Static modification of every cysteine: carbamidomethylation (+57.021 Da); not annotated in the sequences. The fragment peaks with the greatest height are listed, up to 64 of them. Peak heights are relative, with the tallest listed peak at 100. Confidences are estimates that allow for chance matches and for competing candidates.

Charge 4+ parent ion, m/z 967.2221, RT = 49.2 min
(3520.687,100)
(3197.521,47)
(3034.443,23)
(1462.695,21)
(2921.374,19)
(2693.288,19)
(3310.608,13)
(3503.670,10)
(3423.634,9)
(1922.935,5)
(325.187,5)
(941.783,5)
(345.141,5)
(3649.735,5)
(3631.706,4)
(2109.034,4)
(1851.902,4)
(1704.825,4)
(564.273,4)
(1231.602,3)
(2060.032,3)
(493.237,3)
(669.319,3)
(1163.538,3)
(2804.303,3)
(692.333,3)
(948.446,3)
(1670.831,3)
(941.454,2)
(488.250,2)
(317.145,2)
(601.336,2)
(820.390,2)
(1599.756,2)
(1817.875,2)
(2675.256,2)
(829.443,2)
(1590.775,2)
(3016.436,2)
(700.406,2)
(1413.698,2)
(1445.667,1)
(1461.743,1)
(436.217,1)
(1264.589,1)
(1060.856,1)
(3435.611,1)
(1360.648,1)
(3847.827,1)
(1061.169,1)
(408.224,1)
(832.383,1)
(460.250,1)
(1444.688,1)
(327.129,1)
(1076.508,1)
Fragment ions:
| m/z | ion |
|---|---|
| 317.145 | a4+ |
| 325.187 | int PNI |
| 327.129 | b4-H2O+ |
| 345.141 | b4+ |
| 436.217 | y4+ |
| 488.250 | int PNIY |
| 493.237 | y5+ |
| 564.273 | y6+ |
| 601.336 | int PNIYL |
| 669.319 | b7+ |
| 692.333 | y7+ |
| 700.406 | int PNIYLV |
| 820.390 | y8+ |
| 832.383 | b8+ |
| 941.454 | y27+++ |
| 941.783 | y27+++ M+1 |
| 948.446 | y9+ |
| 1076.508 | y10+ |
| 1163.538 | y11+ |
| 1264.589 | y12+ |
| 1444.688 | y14-H2O+ |
| 1445.667 | y14-NH3+ |
| 1462.695 | y14+ |
| 1590.775 | y15+ |
| 1704.825 | y17+ |
| 1851.902 | y18+ |
| 1922.935 | y19+ |
| 2109.034 | y21+ |
| 2675.256 | y26-H2O+ |
| 2693.288 | y26+ |
| 2804.303 | y27-H2O+ |
| 2921.374 | y28+ |
| 3197.521 | y30+ |
| 3310.608 | y31+ |
Peptide candidates:
* SGAEPNIYLVEPSREDSVAFGGKPTTSQQQQAGSSSR (99%)
Modified residues: none; Molecular formula: C162H257N49O61; Calculated mass: 3864.8515 Da; Mass error: +2.0 ppm; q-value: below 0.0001; From protein: GTPase-activating protein GYP7 (SMACR_02536, A0A8S8ZRJ4); Observed mass: 3864.859 Da; Stretches of unproven order: S1-E4, P5-N6, P12-D16, S17-V18, P24-T25, S34-R37

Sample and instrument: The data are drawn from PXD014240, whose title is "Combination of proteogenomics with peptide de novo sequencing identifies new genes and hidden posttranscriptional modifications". The sample was obtained from Sordaria macrospora. Recorded for this sample: strain: R19027 (wild type); genotype: wild type; genome: PRJNA391581; material: mycelium; time: 7 days; medium: BMM liquid medium; method: trypsin digestion, pH 8. The proteins underwent trypsin digestion.